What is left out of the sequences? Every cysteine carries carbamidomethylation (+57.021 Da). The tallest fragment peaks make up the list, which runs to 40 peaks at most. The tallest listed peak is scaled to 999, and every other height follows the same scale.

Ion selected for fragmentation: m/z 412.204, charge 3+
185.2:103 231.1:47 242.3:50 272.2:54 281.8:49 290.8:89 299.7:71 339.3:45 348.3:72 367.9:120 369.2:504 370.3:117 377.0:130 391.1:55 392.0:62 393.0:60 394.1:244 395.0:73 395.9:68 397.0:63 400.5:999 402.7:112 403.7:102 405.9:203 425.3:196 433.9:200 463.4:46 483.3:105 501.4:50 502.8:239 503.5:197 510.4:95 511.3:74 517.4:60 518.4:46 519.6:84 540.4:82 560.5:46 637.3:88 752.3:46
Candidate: DDGRGPPGNPPR (almost certain)
Mods: none
Theoretical neutral mass: 1233.5850 Da
Backbone bonds with an ion: 8 of 11
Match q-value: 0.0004
Identified fragments: 185.2 is y3++, 231.1 is b2, 272.2 is y2, 290.8 is b6-H2O++, 299.7 is b6++, 348.3 is b7++, 367.9 is y7++ or b8-H2O++, 369.2 is y3, 370.3 is y3 isotope, 377.0 is b8++, 433.9 is b9++, 483.3 is y4, 501.4 is b5, 502.8 is y10++, 540.4 is y5, 560.5 is y11++, 637.3 is y6, 752.3 is b8

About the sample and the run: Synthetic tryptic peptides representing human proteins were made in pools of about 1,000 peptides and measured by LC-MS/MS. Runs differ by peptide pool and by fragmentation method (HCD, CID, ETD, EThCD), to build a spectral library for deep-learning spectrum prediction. Sample details: run type: standard; material: synthetic tryptic peptide pool. Acquisition details: instrument Orbitrap Fusion ETD, fragmentation CID. Expect fragment mass errors of up to 0.5 m/z. These are synthetic peptides, not a digest.